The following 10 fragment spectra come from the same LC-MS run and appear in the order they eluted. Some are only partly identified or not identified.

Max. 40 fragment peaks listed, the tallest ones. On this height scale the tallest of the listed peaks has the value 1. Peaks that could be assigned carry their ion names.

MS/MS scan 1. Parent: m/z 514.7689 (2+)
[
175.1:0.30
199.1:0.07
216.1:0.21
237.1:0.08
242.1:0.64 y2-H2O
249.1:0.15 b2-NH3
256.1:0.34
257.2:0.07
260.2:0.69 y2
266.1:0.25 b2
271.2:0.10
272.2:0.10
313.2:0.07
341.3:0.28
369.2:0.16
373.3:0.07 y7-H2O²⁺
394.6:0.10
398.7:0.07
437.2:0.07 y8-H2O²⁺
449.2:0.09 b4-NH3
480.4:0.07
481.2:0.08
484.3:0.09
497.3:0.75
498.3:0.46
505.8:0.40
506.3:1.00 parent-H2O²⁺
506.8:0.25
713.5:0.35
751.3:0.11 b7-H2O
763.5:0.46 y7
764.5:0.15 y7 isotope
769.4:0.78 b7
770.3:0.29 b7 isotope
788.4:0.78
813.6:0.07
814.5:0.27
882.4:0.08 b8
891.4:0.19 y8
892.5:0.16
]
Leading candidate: HQTVSTDLK 99%
Formula: C43H73N13O16; Calculated monoisotopic mass: 1027.5298 Da; Error: -6.4 ppm; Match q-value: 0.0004; Protein match: HTH cro/C1-type domain-containing protein (AB1Y20_005775, A0AB34J0D0); Order taken from the database: T3-D7

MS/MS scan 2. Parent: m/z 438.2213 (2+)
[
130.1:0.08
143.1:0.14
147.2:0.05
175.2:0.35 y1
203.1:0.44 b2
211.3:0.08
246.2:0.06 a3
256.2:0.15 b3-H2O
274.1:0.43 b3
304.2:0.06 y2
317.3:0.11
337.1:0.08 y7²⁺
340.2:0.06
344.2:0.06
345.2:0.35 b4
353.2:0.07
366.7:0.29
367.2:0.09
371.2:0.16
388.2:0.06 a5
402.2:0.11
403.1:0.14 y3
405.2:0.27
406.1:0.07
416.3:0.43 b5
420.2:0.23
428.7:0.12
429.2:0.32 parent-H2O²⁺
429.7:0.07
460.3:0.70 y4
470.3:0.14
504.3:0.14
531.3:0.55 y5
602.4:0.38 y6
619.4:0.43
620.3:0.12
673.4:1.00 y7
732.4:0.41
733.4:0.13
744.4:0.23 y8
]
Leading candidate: MAAAAGVER 99%
Formula: C35H62N12O12S; Calculated monoisotopic mass: 874.4331 Da; Error: -5.7 ppm; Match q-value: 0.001; Protein match: phosphoglucomutase (alpha-D-glucose-1,6-bisphosphate-dependent) (AB1Y20_004914, A0AB34J0L0); Order taken from the database: none

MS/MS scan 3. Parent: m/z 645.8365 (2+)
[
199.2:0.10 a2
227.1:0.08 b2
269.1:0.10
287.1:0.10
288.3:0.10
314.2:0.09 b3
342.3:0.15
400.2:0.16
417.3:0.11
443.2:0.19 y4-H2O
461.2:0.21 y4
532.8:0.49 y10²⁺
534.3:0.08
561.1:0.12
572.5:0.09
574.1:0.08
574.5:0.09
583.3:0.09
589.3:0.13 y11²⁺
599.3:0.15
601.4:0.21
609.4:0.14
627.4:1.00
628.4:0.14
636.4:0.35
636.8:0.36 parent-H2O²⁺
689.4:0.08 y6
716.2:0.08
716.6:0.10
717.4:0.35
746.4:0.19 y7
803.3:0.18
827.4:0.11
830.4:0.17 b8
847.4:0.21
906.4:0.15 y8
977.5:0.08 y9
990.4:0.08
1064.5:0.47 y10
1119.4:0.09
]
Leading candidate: LLSAC(cam)GLDDAKK 99%
Formula: C54H95N15O19S; Calculated monoisotopic mass: 1289.6649 Da; Error: -5.0 ppm; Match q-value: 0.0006; Order taken from the database: L7-D8, D9-K12

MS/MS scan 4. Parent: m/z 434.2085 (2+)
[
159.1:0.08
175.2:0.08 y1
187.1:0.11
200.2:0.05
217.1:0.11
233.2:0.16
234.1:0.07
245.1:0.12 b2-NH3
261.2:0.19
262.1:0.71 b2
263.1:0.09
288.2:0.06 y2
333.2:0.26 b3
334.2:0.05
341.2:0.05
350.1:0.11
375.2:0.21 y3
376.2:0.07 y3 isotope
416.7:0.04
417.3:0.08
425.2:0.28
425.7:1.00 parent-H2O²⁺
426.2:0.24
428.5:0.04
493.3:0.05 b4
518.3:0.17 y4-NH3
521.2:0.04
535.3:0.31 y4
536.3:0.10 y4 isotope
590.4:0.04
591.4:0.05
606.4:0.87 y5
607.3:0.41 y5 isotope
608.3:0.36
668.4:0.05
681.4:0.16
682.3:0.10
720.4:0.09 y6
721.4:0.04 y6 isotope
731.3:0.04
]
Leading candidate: FNAC(cam)SLR 99%
Formula: C36H58N12O11S; Calculated monoisotopic mass: 866.4069 Da; Error: -5.1 ppm; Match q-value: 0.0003; Protein match: Diaminopimelate decarboxylase (AB1Y20_009082, A0AB34K3T7); Order taken from the database: none

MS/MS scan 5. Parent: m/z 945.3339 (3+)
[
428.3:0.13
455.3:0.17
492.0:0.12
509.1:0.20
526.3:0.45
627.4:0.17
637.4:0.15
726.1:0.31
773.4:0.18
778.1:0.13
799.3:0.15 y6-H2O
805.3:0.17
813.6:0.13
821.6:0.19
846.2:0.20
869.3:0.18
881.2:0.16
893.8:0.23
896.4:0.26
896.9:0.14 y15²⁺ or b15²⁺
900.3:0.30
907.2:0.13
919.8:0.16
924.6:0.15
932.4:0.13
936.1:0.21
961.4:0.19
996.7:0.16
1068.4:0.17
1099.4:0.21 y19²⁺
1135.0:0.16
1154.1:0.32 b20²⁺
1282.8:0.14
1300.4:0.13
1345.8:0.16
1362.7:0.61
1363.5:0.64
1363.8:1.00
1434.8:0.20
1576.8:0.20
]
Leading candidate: EGYC(cam)QSDSDSMDEQC(cam)PGAC(cam)EEHSR 60%; alternatively something unlisted 40%

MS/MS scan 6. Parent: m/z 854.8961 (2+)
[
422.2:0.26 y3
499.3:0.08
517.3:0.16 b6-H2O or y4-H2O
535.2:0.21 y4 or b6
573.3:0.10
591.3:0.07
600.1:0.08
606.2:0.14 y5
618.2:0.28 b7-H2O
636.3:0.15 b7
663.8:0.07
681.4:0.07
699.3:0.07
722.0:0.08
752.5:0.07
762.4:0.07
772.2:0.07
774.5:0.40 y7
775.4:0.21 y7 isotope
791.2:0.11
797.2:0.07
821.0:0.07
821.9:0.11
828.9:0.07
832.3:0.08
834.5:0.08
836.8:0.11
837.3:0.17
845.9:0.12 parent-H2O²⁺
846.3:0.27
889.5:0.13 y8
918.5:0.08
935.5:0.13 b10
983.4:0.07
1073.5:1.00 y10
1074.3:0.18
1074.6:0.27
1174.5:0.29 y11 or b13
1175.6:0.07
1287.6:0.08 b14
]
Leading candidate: VSGGSFTPSDPAAIC(cam)SR 90%
Formula: C71H113N21O26S; Calculated monoisotopic mass: 1707.7886 Da; Error: -6.4 ppm; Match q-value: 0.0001; Protein match: Myosin motor domain-containing protein (AB1Y20_003988, A0AB34J8H1); Order taken from the database: V1-T7, P8-S9, P11-A12, A13-I14, C15-R17

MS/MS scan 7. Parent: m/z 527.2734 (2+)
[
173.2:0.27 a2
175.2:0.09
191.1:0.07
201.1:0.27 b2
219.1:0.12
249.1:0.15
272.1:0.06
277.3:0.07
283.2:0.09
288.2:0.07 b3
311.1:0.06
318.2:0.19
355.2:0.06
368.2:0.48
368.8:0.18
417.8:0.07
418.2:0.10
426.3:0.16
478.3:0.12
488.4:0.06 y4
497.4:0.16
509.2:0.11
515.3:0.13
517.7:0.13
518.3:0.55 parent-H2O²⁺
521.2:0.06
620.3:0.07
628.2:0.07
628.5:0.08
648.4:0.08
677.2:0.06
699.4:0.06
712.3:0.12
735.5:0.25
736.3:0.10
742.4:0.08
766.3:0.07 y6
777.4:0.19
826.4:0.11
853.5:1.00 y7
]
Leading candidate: SLSDYLEVK 90%
Formula: C47H76N10O17; Calculated monoisotopic mass: 1052.5390 Da; Error: -6.4 ppm; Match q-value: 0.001; Protein match: Uncharacterized protein (AB1Y20_001598, A0AB34K876); Order taken from the database: S1-L2, D4-Y5, L6-K9

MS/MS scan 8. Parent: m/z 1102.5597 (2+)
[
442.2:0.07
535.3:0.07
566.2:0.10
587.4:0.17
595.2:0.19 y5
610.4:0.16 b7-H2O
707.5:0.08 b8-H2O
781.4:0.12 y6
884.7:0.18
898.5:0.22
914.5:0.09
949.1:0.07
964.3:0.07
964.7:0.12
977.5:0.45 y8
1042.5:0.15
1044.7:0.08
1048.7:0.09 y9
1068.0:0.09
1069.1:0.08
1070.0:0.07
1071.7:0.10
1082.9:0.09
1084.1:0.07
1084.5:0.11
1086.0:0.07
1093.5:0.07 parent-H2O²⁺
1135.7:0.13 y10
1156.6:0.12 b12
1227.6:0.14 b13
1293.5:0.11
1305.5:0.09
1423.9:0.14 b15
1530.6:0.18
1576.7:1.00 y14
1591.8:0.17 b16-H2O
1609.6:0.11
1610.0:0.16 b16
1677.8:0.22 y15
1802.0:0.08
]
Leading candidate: VSGAVLTPSEQSAPVWPTYSK 90%
Formula: C100H154N24O32; Calculated monoisotopic mass: 2203.1161 Da; Error: -5.1 ppm; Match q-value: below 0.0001; Protein match: CSC1/OSCA1-like cytosolic domain-containing protein (AB1Y20_010460, A0AB34IPL9); Order taken from the database: V1-L6, P8-Q11, P14-V15, P17-K21

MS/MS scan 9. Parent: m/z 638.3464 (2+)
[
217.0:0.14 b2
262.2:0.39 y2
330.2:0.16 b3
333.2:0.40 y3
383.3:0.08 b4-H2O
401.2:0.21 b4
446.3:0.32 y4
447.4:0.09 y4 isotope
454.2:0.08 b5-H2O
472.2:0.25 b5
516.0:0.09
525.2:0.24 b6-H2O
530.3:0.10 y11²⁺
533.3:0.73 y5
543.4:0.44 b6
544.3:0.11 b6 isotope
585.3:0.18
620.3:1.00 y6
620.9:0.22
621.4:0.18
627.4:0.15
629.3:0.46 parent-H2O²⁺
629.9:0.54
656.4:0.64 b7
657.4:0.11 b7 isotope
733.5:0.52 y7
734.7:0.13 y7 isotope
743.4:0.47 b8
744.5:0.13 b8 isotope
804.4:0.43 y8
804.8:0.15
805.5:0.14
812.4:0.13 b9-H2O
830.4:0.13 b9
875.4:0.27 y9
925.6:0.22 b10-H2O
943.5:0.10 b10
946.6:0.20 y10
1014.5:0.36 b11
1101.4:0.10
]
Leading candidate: SELAAALSSIASR 99%
Formula: C53H94N16O20; Calculated monoisotopic mass: 1274.6830 Da; Error: -3.7 ppm; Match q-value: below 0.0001; Protein match: Asparagine synthetase domain-containing protein (AB1Y20_000417, A0AB34K5A2); Order taken from the database: S1-E2, S12-R13

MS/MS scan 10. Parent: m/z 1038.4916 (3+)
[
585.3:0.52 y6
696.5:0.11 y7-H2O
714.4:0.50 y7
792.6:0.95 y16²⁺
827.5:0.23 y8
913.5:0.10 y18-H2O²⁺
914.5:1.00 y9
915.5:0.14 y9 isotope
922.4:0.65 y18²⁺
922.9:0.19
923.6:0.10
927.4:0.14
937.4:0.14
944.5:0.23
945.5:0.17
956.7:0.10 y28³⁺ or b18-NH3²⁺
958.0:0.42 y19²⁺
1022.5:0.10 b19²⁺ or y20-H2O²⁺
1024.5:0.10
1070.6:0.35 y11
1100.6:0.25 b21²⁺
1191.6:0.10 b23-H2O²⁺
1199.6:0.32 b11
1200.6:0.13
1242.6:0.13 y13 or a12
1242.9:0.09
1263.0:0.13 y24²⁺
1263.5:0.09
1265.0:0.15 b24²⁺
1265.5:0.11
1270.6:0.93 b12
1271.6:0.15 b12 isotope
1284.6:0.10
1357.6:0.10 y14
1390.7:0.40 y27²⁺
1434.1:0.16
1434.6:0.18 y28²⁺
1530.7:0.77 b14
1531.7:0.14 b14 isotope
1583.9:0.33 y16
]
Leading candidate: VFSPSAGDKYFAPYPEDGDGVSIEPLNGGK 90%
Formula: C141H205N33O47; Calculated monoisotopic mass: 3112.4666 Da; Error: -4.4 ppm; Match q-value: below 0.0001; Protein match: EF-hand domain-containing protein (AB1Y20_013672, A0AB34IHZ3); Order taken from the database: V1-F2, P4-A6, G7-F11, P13-Y14, P15-E16, D17-D19, G20-V21, P25-K30

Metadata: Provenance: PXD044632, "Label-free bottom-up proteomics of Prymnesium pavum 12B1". The sample comes from Prymnesium parvum. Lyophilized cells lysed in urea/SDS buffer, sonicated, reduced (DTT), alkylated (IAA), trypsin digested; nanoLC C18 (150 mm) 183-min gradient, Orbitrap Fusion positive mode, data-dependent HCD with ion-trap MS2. Recorded for this sample: strain: 12B1; material: lyophilized cell pellet; extract: tryptic peptides (urea/SDS lysate). Enzyme: trypsin. Precursors were fragmented using CID; instrument: Orbitrap Fusion. Fragments were measured at unit resolution, so match them within 0.5 m/z.